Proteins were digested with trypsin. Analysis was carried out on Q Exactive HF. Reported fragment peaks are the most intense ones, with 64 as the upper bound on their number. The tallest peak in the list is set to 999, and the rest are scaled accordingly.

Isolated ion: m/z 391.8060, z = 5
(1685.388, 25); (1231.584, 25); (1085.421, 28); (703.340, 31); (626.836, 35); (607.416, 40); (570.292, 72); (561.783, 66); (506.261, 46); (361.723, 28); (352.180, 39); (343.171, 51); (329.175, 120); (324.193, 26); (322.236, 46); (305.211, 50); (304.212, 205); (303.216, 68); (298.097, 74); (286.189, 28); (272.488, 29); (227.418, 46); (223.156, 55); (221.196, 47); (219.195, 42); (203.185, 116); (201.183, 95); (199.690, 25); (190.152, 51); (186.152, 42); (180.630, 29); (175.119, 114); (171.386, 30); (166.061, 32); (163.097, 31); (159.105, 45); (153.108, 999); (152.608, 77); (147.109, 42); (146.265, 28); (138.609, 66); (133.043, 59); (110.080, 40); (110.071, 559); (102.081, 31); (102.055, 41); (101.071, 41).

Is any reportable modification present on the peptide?
Yes: an iTRAQ 8-plex tag on the N-terminus, carbamidomethylation on C2, carbamidomethylation on C7 and an iTRAQ 8-plex tag on K9.

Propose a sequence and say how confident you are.
(itraq8)-TC(cam)HIQEC(cam)DK(itraq8)R
Confidence: confident
Also possible: none close

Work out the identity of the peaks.
y(1) (175.119), y(2) (607.416), y(2)²⁺ (304.212), y(3)²⁺ (361.723), y(5)²⁺ (506.261), y(6)²⁺ (570.292), y(7)²⁺ (626.836), b(3) (703.340), b(3)²⁺ (352.180), y(6)-NH3²⁺ (561.783), b(3)-H2O²⁺ (343.171), imm Q (101.071), imm E (102.055), imm H (110.071), imm C(cam) (133.043), intact tag (305.211)

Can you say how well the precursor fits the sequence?
Computed m/z 391.8068, giving -1.9 ppm error.

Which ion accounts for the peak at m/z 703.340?
The m/z 703.340 peak is b(3), meaning the first 3 residues (TCH), charge 1+.

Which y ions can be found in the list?
y1, y2, y3, y5, y6 and y7.

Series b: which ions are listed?
b3.